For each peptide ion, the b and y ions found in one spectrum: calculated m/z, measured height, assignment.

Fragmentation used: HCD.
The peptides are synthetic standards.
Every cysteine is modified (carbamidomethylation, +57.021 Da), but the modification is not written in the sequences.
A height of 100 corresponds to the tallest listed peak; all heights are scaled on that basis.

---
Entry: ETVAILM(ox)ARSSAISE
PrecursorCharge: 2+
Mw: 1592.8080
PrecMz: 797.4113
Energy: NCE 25
mz_values: [235.092,1080.535,401.203,1246.646,967.451,1359.730,1193.620,1264.657,820.416,514.287,330.166,623.827,348.177,148.060,749.379,231.098,588.308,1001.545,680.369,723.885,1175.609,627.371,544.792,1363.725,1088.577,419.214,501.276,682.366,774.407,593.278,597.313,540.771,632.832,845.444,506.246,1446.762]
intensity_values: [100,94,58,54,45,43,37,32,31,30,27,25,17,16,16,14,14,12,11,11,10,9,7,6,5,4,4,4,4,3,3,2,2,2,1,1]
assignment: ["y2","y10","b4","b12","y9","b13","y11","y12","y8","b5","b3","b12(2+)","y3","y1","y7","b2","b11(2+)","b9","b13(2+)","b14(2+)","b11","b6","b10(2+)","y13","b10","y4","b9(2+)","y13(2+)","b7","y6","y11(2+)","y10(2+)","y12(2+)","b8","y5","b14"]

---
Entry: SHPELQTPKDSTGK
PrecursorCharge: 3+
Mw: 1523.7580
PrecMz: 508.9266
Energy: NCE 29
mz_values: [650.841,225.098,732.389,537.793,833.436,226.100,1074.579,366.698,392.214,602.314,204.134,147.113,507.241,692.336,961.495,564.278,635.336,1203.622]
intensity_values: [100,67,13,7,7,6,5,4,4,4,3,2,2,2,2,1,1,1]
assignment: ["y12(2+)","b2","y7","y10(2+)","y8","b4(2+)","y10","y7(2+)","y4","y11(2+)","y2","y1","y5","b6","y9","b5","y6","y11"]

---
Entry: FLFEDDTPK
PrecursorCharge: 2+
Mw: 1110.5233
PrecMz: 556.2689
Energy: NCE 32
mz_values: [851.378,244.166,704.310,261.160,575.267,964.462,345.213,460.240,147.113,426.193]
intensity_values: [100,37,29,18,13,13,10,7,4,3]
assignment: ["y7","y2","y6","b2","y5","y8","y3","y4","y1","y7(2+)"]

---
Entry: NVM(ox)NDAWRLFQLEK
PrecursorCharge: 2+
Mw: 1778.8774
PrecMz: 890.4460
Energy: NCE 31
mz_values: [389.239,783.890,147.113,276.155,214.119,1391.652,664.366,696.330,1190.668,1263.594,517.298,1119.631,833.424,1419.738,752.872,361.154,1003.441,933.552,632.301,595.838,1116.526,1566.773,1633.779]
intensity_values: [100,97,90,82,59,59,58,58,57,51,50,49,48,44,41,39,38,21,20,19,19,17,15]
assignment: ["y3","y12(2+)","y1","y2","b2","b11","y5","b11(2+)","y9","b10","y4","y8","y13(2+)","y11","b12(2+)","b3","b8","y7","b10(2+)","y9(2+)","b9","y12","b13"]

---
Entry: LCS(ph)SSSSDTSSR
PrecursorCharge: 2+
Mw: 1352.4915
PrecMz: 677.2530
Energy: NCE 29
mz_values: [1080.384,274.122,620.711,739.322,826.354,913.386,652.290,450.231,349.183,565.258,441.120,262.151]
intensity_values: [100,83,77,72,70,66,41,34,24,22,14,10]
assignment: ["y10","b2","y11(2+)","y7","y8","y9","y6","y4","y3","y5","b3","y2"]

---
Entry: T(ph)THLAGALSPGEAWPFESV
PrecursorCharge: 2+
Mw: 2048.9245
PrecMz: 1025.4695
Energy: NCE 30
mz_values: [578.282,1472.657,764.361,1118.515,932.424,1286.578,334.161,845.392,118.086,732.308,1205.547,481.229,1215.541]
intensity_values: [100,25,18,15,11,8,7,5,4,3,3,2,2]
assignment: ["y5","b14","y6","y10","b9","b13","y3","b8","y1","b7","y11","y4","b12"]

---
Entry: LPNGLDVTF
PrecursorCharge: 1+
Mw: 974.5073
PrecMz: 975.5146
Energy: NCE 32
mz_values: [610.320,382.208,862.430,495.293,211.144,709.388,325.187,267.134,810.436,166.086,481.229,651.335]
intensity_values: [100,95,24,21,19,19,15,9,9,2,2,1]
assignment: ["b6","b4","y8","b5","b2","b7","b3","y2","b8","y1","y4","y6"]

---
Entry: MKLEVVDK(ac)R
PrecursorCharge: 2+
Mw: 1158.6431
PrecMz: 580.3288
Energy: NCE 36
mz_values: [900.515,345.224,787.431,658.388,260.143,559.320,373.227,514.809,175.119,460.251,1028.610,502.269,601.338]
intensity_values: [100,86,59,37,19,19,18,11,9,7,7,3,2]
assignment: ["y7","y2","y6","y5","b2","y4","b3","y8(2+)","y1","y3","y8","b4","b5"]

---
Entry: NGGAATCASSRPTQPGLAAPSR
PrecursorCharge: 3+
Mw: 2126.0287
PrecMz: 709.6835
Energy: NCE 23
mz_values: [878.942,914.460,828.418,712.884,748.402,768.436,978.489,949.979,229.093,300.130,384.722,371.167,172.072,669.368,547.801,680.307,517.228,625.852]
intensity_values: [100,87,51,27,26,23,23,22,18,17,17,14,11,11,8,8,6,6]
assignment: ["y17(2+)","y18(2+)","y16(2+)","y14(2+)","y15(2+)","y8","y20(2+)","y19(2+)","b3","b4","y8(2+)","b5","b2","y13(2+)","y11(2+)","b14(2+)","b11(2+)","y12(2+)"]

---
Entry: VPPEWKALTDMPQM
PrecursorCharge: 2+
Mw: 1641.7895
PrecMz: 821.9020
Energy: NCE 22
mz_values: [772.368,375.170,1268.634,1446.676,197.128,747.376,723.841,506.210,921.519,1137.594,683.347,722.285,609.303,1034.501,1220.580]
intensity_values: [100,67,39,30,27,27,18,9,9,9,6,6,3,3,3]
assignment: ["y13(2+)","y3","b11","y12","b2","b13(2+)","y12(2+)","y4","b8","b10","b12(2+)","y6","b5","y9","y10"]

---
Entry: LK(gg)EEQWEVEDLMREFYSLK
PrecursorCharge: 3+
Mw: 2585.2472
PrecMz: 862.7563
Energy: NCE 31
mz_values: [1116.020,1051.499,922.948,356.229,986.977,147.113,347.229,485.272,829.908,243.140,593.818,260.197,765.387,510.292,1237.089,614.314,742.373,928.452,1156.563,1186.629,1430.698,651.332,1057.495,657.361,715.853,1164.036,1529.767,1301.656,965.454,1120.520]
intensity_values: [100,32,31,25,25,23,18,18,18,15,14,13,13,9,9,8,8,7,7,7,7,6,6,5,5,5,5,4,3,3]
assignment: ["y17(2+)","y16(2+)","y14(2+)","b2","y15(2+)","y1","y3","b3","y13(2+)","b3(2+)","y9(2+)","y2","y12(2+)","y4","y18(2+)","b4","b5","b6","b8","y9","y11","y10(2+)","b7","y5","y11(2+)","b17(2+)","y12","y10","b14(2+)","b16(2+)"]

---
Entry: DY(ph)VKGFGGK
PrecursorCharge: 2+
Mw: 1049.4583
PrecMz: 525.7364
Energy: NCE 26
mz_values: [359.064,465.246,468.223,692.409,593.341,458.132,261.156,147.113,790.317,204.134,408.224,586.227,904.360,847.339,643.249,346.708]
intensity_values: [100,76,61,55,51,43,23,11,10,9,9,6,5,4,3,2]
assignment: ["b2","y5","y8(2+)","y7","y6","b3","y3","y1","b6","y2","y4","b4","b8","b7","b5","y7(2+)"]

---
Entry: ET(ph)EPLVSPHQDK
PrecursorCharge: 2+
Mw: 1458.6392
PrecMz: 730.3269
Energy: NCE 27
mz_values: [711.342,1020.547,510.777,624.310,810.410,527.257,923.495,262.140,390.198,440.106,311.064,650.243,1149.590,147.113]
intensity_values: [100,67,39,37,26,9,9,7,7,5,4,4,4,3]
assignment: ["y6","y9","y9(2+)","y5","y7","y4","y8","y2","y3","b3","b2","b5","y10","y1"]

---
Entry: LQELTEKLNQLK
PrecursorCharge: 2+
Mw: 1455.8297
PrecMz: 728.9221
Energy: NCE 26
mz_values: [1215.694,242.150,973.568,371.193,608.351,1086.652,672.380,599.327,872.520,147.113,743.477,615.382,1197.647,260.197,484.277,502.298,1310.731,714.367,955.546,1069.589,388.255]
intensity_values: [100,96,84,68,64,48,44,32,32,28,28,24,24,20,20,20,20,16,16,16,4]
assignment: ["y10","b2","y8","b3","y10(2+)","y9","y11(2+)","b10(2+)","y7","y1","y6","y5","b10","y2","b4","y4","b11","b6","b8","b9","y3"]